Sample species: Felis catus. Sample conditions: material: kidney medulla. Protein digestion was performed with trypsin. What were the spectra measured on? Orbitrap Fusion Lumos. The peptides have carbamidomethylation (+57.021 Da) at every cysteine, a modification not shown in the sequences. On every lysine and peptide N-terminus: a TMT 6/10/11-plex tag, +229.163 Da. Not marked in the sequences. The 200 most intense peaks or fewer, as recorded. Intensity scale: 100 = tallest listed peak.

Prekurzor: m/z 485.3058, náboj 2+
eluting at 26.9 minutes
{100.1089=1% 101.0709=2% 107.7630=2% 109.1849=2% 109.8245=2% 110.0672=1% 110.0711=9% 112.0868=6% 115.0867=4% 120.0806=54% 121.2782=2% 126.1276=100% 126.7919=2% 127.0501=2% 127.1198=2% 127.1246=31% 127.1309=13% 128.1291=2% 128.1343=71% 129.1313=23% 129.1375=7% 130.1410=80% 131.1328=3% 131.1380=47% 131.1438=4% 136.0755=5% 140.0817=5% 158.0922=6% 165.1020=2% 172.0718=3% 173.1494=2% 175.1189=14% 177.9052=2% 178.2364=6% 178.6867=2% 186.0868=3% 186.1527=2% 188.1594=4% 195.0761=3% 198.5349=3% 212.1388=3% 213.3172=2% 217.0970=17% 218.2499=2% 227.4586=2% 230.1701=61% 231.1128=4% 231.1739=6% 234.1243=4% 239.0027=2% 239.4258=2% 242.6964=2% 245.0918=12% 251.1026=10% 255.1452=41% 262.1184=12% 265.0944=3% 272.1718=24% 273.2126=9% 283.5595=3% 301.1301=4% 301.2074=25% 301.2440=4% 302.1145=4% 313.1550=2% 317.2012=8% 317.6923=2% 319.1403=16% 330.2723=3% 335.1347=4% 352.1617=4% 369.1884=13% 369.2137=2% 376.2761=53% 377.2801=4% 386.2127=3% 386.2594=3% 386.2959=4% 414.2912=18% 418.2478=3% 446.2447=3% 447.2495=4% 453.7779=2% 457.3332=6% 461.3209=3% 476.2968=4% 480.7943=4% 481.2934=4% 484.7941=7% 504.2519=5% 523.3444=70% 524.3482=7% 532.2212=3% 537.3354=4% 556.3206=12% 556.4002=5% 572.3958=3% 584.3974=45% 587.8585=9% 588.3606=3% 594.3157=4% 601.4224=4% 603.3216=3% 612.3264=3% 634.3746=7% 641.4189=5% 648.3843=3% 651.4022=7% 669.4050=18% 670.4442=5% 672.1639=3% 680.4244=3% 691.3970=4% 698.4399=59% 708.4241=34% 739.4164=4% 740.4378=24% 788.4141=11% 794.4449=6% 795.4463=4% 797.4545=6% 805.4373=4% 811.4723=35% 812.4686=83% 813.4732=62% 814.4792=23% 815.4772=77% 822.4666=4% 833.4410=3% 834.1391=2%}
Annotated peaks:
- 175.12: y1 +R
- 272.17: y2 +P
- 386.21: y3 +N
- 556.32: y5 +AV
- 669.41: y6 +L
- 301.21: b1 +A
- 414.29: b2 +L
- 584.40: b4 +AV
- 698.44: b5 +N
- 158.09: y1-NH3
- 255.15: y2-NH3
- 369.19: y3-NH3
- 680.42: b5-H2O
- 273.21: a1
- 386.30: a2
- 457.33: a3
- 556.40: a4
- 670.44: a5
- 476.30: prec-H2O^2+
- 112.09: Imm-R-NH3
- 230.17: whole tag
- 126.13: reporter
- 127.12: reporter
- 127.12: reporter
- 127.13: reporter
- 128.13: reporter
- 128.13: reporter
- 129.13: reporter
- 129.14: reporter
- 130.14: reporter
- 131.13: reporter
- 131.14: reporter
- 131.14: reporter
- 231.17: whole tag isotope
What it could be:
  ALAVNPR | 0.90
PTMs: only the fixed ones; Monoisotopic mass: 968.5970 Da; Precursor error: +0.0 ppm; Matched intensity: 47%; Backbone bonds with an ion: 5 of 6; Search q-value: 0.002; Protein: Talin 1 (TLN1, A0ABI7X3Y4); Location: 1636-1642; Taxon: Felis catus; Neutral mass: 968.597 Da; Order not shown by the fragments: A3-V4